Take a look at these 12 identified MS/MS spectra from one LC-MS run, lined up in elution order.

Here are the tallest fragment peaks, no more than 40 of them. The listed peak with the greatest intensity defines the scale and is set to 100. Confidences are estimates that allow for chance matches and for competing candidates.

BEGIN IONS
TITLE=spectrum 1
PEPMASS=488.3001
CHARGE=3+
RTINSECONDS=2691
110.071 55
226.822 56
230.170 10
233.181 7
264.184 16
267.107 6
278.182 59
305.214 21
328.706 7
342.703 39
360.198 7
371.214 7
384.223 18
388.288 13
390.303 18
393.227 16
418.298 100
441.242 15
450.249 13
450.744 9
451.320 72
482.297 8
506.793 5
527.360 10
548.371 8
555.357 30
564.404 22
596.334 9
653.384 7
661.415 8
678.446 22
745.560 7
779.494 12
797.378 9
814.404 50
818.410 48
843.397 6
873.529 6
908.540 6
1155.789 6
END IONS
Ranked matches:
1. (tmtpro)-IHETNLK(tmtpro) (0.99)
Elemental formula: C53[13C]14H113N13[15N]4O18
Error: -1.1 ppm
Explained intensity: 66%
Observed mass: 1461.878 Da
Ion assignments: 110.071 -> immonium H, 267.107 -> internal-HE, 278.182 -> b2(2+), 305.214 -> intact tag, 342.703 -> b3(2+), 384.223 -> b4-H2O(2+), 390.303 -> a1, 393.227 -> b4(2+), 418.298 -> b1, 441.242 -> b5-H2O(2+), 450.249 -> b5(2+), 451.320 -> y1, 482.297 -> p-H2O(3+), 506.793 -> b6(2+), 527.360 -> a2, 555.357 -> b2, 564.404 -> y2, 661.415 -> y3-NH3, 678.446 -> y3, 779.494 -> y4, 908.540 -> y5

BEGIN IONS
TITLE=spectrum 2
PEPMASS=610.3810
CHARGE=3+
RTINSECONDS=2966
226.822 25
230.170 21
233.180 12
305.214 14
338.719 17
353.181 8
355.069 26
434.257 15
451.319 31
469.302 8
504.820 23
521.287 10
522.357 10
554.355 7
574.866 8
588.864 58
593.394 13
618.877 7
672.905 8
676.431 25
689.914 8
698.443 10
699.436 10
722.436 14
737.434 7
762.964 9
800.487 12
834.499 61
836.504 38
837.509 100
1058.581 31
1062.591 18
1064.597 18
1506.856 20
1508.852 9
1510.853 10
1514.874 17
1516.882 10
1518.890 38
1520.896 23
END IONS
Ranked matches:
1. (tmtpro)-EGALK(tmtpro)EAAK(tmtpro) (0.90)
Elemental formula: C63[13C]21H144N14[15N]6O23
Error: -1.5 ppm
Explained intensity: 16%
Observed mass: 1828.121 Da
Ion assignments: 305.214 -> intact tag, 434.257 -> b1, 451.319 -> y1, 522.357 -> y2, 554.355 -> b5(2+), 593.394 -> y3, 618.877 -> b6(2+), 689.914 -> b8(2+), 698.443 -> y8(2+), 722.436 -> y4

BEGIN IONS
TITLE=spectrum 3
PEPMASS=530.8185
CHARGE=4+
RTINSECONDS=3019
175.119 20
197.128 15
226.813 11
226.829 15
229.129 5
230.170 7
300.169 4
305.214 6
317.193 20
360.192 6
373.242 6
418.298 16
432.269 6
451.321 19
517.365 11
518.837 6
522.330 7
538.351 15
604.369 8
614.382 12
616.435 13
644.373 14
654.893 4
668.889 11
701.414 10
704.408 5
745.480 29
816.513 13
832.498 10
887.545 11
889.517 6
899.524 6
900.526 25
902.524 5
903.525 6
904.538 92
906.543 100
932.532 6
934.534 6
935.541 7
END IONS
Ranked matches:
1. (tmtpro)-EK(tmtpro)AVGNEAVYK(tmtpro) (0.90)
Elemental formula: C77[13C]21H161N17[15N]6O27
Error: -0.5 ppm
Explained intensity: 11%
Observed mass: 2119.245 Da
Ion assignments: 305.214 -> intact tag, 451.321 -> y1, 518.837 -> b4(2+), 604.369 -> b6(2+), 614.382 -> y2, 668.889 -> b7(2+), 704.408 -> b8(2+)
Likely co-fragmented peptide: (tmtpro)-IVVEAAR/2 at m/z 531.34, with 175.119 -> y1, 317.193 -> y3, 517.365 -> b2, 616.435 -> b3, 644.373 -> y6, 745.480 -> b4, 816.513 -> b5

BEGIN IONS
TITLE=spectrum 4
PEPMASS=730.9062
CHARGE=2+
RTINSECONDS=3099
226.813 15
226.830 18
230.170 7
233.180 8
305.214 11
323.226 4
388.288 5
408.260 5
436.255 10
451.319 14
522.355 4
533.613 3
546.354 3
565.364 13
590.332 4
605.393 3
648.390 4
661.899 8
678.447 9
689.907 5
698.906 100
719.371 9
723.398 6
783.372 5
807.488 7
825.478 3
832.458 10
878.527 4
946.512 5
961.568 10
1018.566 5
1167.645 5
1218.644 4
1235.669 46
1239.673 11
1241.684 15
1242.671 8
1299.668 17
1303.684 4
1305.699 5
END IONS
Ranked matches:
1. (tmtpro)-MM(ox)AEINK(tmtpro) (0.90)
2. (tmtpro)-M(ox)MAEINK(tmtpro) (0.05)
Elemental formula: C50[13C]14H111N11[15N]4O18S2
Error: -3.1 ppm
Explained intensity: 49%
Observed mass: 1459.798 Da
Ion assignments (best match): 305.214 -> intact tag, 408.260 -> a1, 436.255 -> b1, 451.319 -> y1, 565.364 -> y2, 590.332 -> b3-CH4SO, 678.447 -> y3, 698.906 -> p-CH4SO(2+), 719.371 -> b4-CH4SO, 783.372 -> b4, 807.488 -> y4, 832.458 -> b5-CH4SO, 878.527 -> y5, 961.568 -> y6-CH4SO

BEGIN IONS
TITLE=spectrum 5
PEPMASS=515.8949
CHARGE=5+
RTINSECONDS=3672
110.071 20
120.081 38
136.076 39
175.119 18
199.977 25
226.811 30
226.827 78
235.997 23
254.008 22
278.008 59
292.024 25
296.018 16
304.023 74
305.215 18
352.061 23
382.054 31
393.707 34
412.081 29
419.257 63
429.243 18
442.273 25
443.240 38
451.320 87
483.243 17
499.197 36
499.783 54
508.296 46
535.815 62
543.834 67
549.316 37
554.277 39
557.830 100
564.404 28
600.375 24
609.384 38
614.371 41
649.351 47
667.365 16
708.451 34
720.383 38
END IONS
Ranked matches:
1. (tmtpro)-EGIRPGTVIYDPAGHVAIIHR (0.90)
Elemental formula: C110[13C]7H188N32[15N]2O31
Error: +1.0 ppm
Explained intensity: 34%
Observed mass: 2574.438 Da
Ion assignments: 110.071 -> immonium H, 136.076 -> immonium Y, 175.119 -> y1, 305.215 -> intact tag, 429.243 -> y20(5+), 499.783 -> b7-NH3(2+), 508.296 -> b7(2+), 535.815 -> y10(2+), 549.316 -> b8-NH3(2+), 557.830 -> b8(2+), 609.384 -> y5, 614.371 -> b9(2+), 708.451 -> y6

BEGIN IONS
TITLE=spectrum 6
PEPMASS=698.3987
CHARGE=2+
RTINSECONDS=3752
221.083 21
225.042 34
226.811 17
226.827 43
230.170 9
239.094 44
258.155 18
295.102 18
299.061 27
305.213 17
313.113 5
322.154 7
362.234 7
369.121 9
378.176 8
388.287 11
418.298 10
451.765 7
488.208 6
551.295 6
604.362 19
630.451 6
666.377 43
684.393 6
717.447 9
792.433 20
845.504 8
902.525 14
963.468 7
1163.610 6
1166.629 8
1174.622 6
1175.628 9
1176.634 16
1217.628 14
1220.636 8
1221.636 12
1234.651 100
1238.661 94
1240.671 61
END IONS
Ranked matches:
1. (tmtpro)-GLELQGVGYR (0.90)
Elemental formula: C56[13C]7H103N15[15N]2O18
Error: -1.0 ppm
Explained intensity: 14%
Observed mass: 1394.783 Da
Ion assignments: 305.213 -> intact tag, 362.234 -> b1, 378.176 -> y3-NH3, 551.295 -> y5, 604.362 -> b3, 717.447 -> b4, 792.433 -> y7, 845.504 -> b5, 902.525 -> b6

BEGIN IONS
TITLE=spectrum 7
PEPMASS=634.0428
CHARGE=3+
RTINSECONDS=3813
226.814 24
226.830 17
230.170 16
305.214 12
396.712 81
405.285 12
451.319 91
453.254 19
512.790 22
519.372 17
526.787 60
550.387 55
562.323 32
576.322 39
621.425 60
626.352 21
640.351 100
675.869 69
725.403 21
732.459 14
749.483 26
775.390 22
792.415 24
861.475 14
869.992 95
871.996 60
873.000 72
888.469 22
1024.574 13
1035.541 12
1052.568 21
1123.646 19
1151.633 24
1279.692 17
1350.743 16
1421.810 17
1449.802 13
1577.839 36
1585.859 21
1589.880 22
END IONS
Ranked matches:
1. (tmtpro)-SREDLFVQAVK(tmtpro) (0.99)
Elemental formula: C73[13C]14H144N18[15N]4O24
Error: -0.5 ppm
Explained intensity: 64%
Observed mass: 1899.107 Da
Ion assignments: 305.214 -> intact tag, 396.712 -> b4(2+), 451.319 -> y1, 453.254 -> b5(2+), 526.787 -> b6(2+), 550.387 -> y2, 576.322 -> b7(2+), 621.425 -> y3, 640.351 -> b8(2+), 675.869 -> b9(2+), 725.403 -> b10(2+), 732.459 -> y4-NH3, 749.483 -> y4, 775.390 -> b4-NH3, 792.415 -> b4, 888.469 -> b5-NH3, 1024.574 -> a6, 1035.541 -> b6-NH3, 1052.568 -> b6, 1123.646 -> a7, 1151.633 -> b7, 1279.692 -> b8, 1350.743 -> b9, 1421.810 -> a10, 1449.802 -> b10

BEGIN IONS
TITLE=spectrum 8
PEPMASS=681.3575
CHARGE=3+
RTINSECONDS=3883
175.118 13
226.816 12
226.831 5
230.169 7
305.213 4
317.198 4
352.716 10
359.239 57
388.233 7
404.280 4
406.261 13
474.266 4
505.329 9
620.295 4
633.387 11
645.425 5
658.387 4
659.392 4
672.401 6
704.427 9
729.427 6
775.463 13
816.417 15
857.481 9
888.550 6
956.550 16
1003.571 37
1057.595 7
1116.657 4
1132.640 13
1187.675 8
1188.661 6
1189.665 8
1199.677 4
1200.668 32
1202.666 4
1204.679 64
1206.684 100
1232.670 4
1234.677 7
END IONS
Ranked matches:
1. (tmtpro)-VLQEGTFM(ox)PVGATESR (0.90)
Elemental formula: C82[13C]7H145N21[15N]2O29S
Error: +1.6 ppm
Explained intensity: 8%
Observed mass: 2041.051 Da
Ion assignments: 175.118 -> y1, 305.213 -> intact tag, 404.280 -> b1, 620.295 -> y6, 645.425 -> b3, 816.417 -> y8
Likely co-fragmented peptide: (tmtpro)-TVQAALDIAR/2 at m/z 681.41, with 359.239 -> y3, 474.266 -> y4, 505.329 -> b2, 633.387 -> b3, 658.387 -> y6, 704.427 -> b4, 729.427 -> y7, 775.463 -> b5, 857.481 -> y8, 888.550 -> b6, 956.550 -> y9, 1003.571 -> b7, 1116.657 -> b8

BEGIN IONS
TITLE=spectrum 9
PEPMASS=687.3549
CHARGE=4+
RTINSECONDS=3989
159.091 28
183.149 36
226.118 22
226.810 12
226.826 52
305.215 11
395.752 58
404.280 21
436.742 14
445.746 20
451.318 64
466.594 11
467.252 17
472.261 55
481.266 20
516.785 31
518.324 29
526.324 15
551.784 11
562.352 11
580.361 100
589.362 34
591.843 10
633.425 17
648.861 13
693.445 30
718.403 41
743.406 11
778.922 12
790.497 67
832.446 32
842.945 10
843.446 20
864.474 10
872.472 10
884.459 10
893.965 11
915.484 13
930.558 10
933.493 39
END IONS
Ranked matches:
1. (tmtpro)-VNAENTWM(ox)SGPQYGTPIEK(tmtpro) (0.99)
Elemental formula: C109[13C]14H190N26[15N]4O38S
Error: -0.9 ppm
Explained intensity: 59%
Observed mass: 2745.390 Da
Ion assignments: 159.091 -> immonium W, 226.118 -> internal-PQ, 305.215 -> intact tag, 395.752 -> y4(2+), 404.280 -> b1, 451.318 -> y1, 518.324 -> b2, 562.352 -> y2-H2O, 580.361 -> y2, 589.362 -> b3, 693.445 -> y3, 718.403 -> b4, 790.497 -> y4, 832.446 -> b5, 915.484 -> b6-H2O, 930.558 -> y6-H2O, 933.493 -> b6

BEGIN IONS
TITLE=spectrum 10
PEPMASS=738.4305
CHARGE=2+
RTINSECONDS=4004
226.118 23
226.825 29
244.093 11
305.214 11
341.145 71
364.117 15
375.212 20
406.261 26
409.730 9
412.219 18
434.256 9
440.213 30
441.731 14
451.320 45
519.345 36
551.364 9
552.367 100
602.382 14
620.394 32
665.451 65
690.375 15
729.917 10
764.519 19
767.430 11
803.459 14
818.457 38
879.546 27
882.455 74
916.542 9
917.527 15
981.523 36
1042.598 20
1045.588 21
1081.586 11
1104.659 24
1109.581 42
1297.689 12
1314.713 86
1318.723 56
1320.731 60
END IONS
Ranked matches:
1. (tmtpro)-EAGQLLANSLR (0.90)
Elemental formula: C57[13C]7H111N17[15N]2O20
Error: +2.4 ppm
Explained intensity: 10%
Observed mass: 1474.846 Da
Ion assignments: 305.214 -> intact tag, 406.261 -> a1, 434.256 -> b1, 690.375 -> b4, 729.917 -> p-NH3(2+), 803.459 -> b5, 916.542 -> b6, 1042.598 -> y10
Likely co-fragmented peptide: (tmtpro)-TITM(ox)DVQPQDVITK(tmtpro)/3 at m/z 738.41, with 451.320 -> y1, 519.345 -> b2, 552.367 -> y2, 620.394 -> b3, 665.451 -> y3, 764.519 -> y4, 767.430 -> b4, 879.546 -> y5, 882.455 -> b5, 981.523 -> b6, 1104.659 -> y7, 1109.581 -> b7

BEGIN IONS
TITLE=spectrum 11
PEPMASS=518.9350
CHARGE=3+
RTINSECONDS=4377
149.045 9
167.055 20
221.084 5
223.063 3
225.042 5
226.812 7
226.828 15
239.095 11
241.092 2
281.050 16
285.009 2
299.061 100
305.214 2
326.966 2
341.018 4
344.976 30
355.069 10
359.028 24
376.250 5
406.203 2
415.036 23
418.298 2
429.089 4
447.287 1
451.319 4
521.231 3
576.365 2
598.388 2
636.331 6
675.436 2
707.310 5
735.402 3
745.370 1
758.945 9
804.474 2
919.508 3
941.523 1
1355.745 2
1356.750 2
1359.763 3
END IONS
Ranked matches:
1. (tmtpro)-AMEVIWDSGSR (0.90)
Elemental formula: C61[13C]7H108N16[15N]2O21S
Error: -0.1 ppm
Explained intensity: 7%
Observed mass: 1553.783 Da
Ion assignments: 305.214 -> intact tag, 376.250 -> b1, 406.203 -> y4, 521.231 -> y5, 636.331 -> b3, 707.310 -> y6, 735.402 -> b4

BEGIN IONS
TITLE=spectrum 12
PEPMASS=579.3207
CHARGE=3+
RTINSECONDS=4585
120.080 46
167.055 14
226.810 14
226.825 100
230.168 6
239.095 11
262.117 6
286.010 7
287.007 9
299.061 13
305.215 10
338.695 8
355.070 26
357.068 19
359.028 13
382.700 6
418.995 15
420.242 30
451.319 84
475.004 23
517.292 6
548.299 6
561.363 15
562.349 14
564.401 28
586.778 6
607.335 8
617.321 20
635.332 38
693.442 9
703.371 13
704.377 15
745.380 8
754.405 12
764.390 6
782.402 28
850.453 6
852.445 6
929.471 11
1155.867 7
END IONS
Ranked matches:
1. (tmtpro)-DQSFFNELK(tmtpro) (0.99)
Elemental formula: C67[13C]14H124N14[15N]4O23
Error: -2.0 ppm
Explained intensity: 47%
Observed mass: 1734.940 Da
Ion assignments: 120.080 -> immonium F, 262.117 -> internal-FN, 305.215 -> intact tag, 420.242 -> b1, 451.319 -> y1, 548.299 -> b2, 564.401 -> y2, 607.335 -> a3, 617.321 -> b3-H2O, 635.332 -> b3, 693.442 -> y3, 754.405 -> a4, 764.390 -> b4-H2O, 782.402 -> b4, 929.471 -> b5

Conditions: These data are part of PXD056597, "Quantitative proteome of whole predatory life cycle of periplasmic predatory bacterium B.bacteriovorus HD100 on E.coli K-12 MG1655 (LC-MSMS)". Source organism: Bdellovibrio bacteriovorus HD100. The sample: strain: HD100 and K-12 MG1655; material: cell pellet; genotype: wild type; medium: Ca/HEPES buffer. The proteins underwent trypsin digestion. Data were collected on Orbitrap Fusion Lumos.